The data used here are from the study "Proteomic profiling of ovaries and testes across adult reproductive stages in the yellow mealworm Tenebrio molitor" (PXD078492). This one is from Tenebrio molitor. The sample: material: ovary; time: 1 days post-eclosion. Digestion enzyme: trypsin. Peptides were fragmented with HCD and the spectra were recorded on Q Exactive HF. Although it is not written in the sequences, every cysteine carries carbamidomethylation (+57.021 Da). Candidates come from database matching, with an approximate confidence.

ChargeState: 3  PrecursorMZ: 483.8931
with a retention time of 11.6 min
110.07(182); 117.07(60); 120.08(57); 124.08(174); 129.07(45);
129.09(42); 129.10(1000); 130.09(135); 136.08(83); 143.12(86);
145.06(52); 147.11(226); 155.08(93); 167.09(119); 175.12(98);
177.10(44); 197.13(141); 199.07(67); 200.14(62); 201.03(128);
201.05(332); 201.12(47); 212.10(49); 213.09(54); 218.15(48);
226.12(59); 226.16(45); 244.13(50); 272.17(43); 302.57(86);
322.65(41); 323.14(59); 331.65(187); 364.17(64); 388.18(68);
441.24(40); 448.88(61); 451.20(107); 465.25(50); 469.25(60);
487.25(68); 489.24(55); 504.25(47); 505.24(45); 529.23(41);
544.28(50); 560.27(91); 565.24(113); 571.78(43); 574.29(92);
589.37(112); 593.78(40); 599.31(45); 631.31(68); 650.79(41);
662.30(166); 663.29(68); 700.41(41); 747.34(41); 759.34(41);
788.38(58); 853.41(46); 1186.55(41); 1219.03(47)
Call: SGDKVSVDPNSGCK
Est. probability: 99%
Alternatives: n/a
Matched intensity: 44%; Cleavages seen: 9 of 13; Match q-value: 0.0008; Precursor neutral mass: 1448.657 Da
Assigned peaks:
a2: 117.07
y1-H2O: 129.10
y1-NH3: 130.09
b2: 145.06
y1: 147.11
b5 2+: 244.13
y6-H2O 2+: 322.65
y6-NH3 2+: 323.14
y6 2+: 331.65
y3: 364.17
b4: 388.18
y4: 451.20
b5-H2O: 469.25
b5: 487.25
y5: 565.24
b6: 574.29
y6: 662.30
b8: 788.38